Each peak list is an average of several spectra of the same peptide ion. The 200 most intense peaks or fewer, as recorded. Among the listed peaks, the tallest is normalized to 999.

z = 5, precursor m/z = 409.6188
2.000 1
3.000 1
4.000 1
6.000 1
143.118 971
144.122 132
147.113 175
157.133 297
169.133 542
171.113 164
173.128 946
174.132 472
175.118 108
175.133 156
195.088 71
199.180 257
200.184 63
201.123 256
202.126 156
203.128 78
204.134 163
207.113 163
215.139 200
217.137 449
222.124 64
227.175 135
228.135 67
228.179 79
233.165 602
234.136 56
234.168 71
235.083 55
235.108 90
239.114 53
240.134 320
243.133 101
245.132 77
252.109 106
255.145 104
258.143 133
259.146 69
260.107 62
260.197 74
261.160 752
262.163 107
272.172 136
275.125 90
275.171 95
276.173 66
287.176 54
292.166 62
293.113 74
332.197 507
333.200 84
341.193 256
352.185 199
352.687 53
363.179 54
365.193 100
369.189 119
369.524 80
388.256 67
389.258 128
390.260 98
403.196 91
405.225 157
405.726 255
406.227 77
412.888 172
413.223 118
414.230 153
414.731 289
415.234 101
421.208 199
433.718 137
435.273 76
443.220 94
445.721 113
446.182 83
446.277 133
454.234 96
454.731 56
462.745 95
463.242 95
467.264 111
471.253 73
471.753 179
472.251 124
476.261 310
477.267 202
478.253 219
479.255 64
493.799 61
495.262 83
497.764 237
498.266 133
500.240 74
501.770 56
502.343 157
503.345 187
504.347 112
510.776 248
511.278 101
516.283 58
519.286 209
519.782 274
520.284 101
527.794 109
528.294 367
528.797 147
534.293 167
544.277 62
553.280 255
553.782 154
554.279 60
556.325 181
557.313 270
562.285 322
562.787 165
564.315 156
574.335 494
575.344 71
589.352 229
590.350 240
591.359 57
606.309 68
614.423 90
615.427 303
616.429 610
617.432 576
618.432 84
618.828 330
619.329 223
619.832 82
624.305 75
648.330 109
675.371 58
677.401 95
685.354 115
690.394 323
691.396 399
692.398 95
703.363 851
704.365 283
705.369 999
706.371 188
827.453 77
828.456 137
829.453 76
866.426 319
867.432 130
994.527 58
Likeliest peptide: FLAYEALLEKYPQHHGK
Certainty: 99%
Monoisotopic mass: 2043.0578 Da | Explained intensity: 30% | Bond coverage: 15 of 16
Marked peaks:
| m/z | ion |
|---|---|
| 703.363 | y6 |
| 261.160 | b2 |
| 233.165 | a2 |
| 332.197 | b3 |
| 618.828 | y10^2+ |
| 562.285 | y9^2+ |
| 866.426 | y7 |
| 704.365 | y6 M+1 |
| 341.193 | y3 |
| 553.280 | y9-H2O^2+ |
| 497.764 | y8^2+ |
| 619.329 | y10^2+ M+1 |
| 478.253 | y4 |
| 352.185 | y6^2+ |
| 421.208 | int(EKY) |
| 147.113 | y1 |
| 412.888 | y10^3+ |
| 534.293 | int(LEKY) |
| 562.787 | y9^2+ M+1 |
| 204.134 | y2 |
| 553.782 | y9-H2O^2+ M+1 |
| 433.718 | y7^2+ |
| 498.266 | y8^2+ M+1 |
| 867.432 | y7 M+1 |
| 413.223 | y10^3+ M+1 |
| 467.264 | a4 |
| 262.163 | b2 M+1 |
| 403.196 | int(EKY-H2O) |
| 333.200 | b3 M+1 |
| 495.262 | b4 |
| 619.832 | y10^2+ M+2 |
| 624.305 | b5 |
| 500.240 | int(PQHH) |
| 234.168 | a2 M+1 |
| 606.309 | y5 |
| 479.255 | y4 M+1 |
| 554.279 | y9-H2O^2+ M+2 |
| 994.527 | y8 |
| 675.371 | y11^2+ |
| 363.179 | int(PQH) |
| 352.687 | y6^2+ M+1 |

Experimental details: The sample material stems from Escherichia coli. Ion dissociation was performed by HCD.